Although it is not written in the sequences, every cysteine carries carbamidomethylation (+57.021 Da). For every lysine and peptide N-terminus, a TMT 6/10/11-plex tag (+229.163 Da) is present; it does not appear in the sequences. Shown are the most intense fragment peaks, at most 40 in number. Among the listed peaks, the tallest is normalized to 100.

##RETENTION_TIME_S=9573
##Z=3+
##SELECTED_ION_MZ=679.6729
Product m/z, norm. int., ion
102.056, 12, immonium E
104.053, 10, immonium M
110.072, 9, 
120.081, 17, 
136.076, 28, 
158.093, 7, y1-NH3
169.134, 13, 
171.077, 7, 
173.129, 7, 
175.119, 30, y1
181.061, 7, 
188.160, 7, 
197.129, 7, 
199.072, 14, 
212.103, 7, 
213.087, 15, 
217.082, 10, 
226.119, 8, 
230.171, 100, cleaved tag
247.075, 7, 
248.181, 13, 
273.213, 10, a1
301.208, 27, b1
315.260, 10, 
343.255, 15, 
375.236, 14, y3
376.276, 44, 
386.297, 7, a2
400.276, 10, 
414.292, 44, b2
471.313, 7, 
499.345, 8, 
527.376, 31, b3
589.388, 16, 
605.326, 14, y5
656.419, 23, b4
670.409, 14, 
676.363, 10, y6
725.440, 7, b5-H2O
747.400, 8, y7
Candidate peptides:
1. ALIESEGDMDAATESLR 99%
Chemical formula: C81[13C]4H142N21[15N]O33S
Monoisotopic mass: 2035.9935 Da
Error: +1.7 ppm
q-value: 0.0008
Organism: Emiliania huxleyi
Residues whose order the peaks leave open: S5-D10, T13-E14, S15-L16

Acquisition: Taxonomy: Emiliania huxleyi. Proteins were subjected to digestion with trypsin. Instrument: Q Exactive HF, HCD.